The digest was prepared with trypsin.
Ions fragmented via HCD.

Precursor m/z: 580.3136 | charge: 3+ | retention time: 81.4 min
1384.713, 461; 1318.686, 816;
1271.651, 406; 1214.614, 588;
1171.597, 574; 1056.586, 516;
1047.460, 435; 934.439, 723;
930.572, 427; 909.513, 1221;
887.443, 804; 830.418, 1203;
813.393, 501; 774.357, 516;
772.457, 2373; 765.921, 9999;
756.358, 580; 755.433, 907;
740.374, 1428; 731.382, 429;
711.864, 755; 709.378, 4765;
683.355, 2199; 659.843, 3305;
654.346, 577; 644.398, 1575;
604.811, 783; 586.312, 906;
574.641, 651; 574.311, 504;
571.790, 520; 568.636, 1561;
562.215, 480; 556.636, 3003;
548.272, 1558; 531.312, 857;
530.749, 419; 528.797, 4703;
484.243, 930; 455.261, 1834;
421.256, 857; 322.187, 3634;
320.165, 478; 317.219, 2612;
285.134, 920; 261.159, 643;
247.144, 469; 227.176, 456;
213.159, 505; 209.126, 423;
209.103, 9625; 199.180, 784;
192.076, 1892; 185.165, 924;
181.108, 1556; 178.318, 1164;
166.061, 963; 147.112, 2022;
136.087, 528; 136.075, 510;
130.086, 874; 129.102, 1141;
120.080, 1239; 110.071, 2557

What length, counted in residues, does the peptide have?
Length: 15 residues.

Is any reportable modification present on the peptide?
No, none to report.

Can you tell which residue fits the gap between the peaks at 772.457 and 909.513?
Spacing 137.056 -> histidine (H), residue mass 137.059.

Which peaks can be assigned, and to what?
147.112 y1+ +K, 317.219 y3+ +GL, 531.312 y5+ +VD, 644.398 y6+ +I, 772.457 y7+ +Q, 909.513 y8+ +H, 455.261 y8++, 1056.586 y9+ +F, 528.797 y9++, 586.312 y10++ +D, 1318.686 y11+ +F, 659.843 y11++, 709.378 y12++ +V, 765.921 y13++ +L, 556.636 y14+++ +H, 209.103 b2+ +AH, 322.187 b3+ +L, 421.256 b4+ +V, 683.355 b6+ +FD, 830.418 b7+ +F, 484.243 b8++ +H, 548.272 b9++ +Q, 604.811 b10++ +I, 654.346 b11++ +V, 711.864 b12++ +D, 740.374 b13++ +G, 129.102 y1-H2O+, 130.086 y1-NH3+, 755.433 y7-NH3+, 181.108 a2+, 574.311 parent-H2O+++, 574.641 parent-NH3+++, 185.165 int(LV-CO), 213.159 int(LV), 247.144 int(VF), 285.134 int(FH), 110.071 imm(H), 120.080 imm(F)

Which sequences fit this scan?
AHLVFDFHQIVDGLK (99%)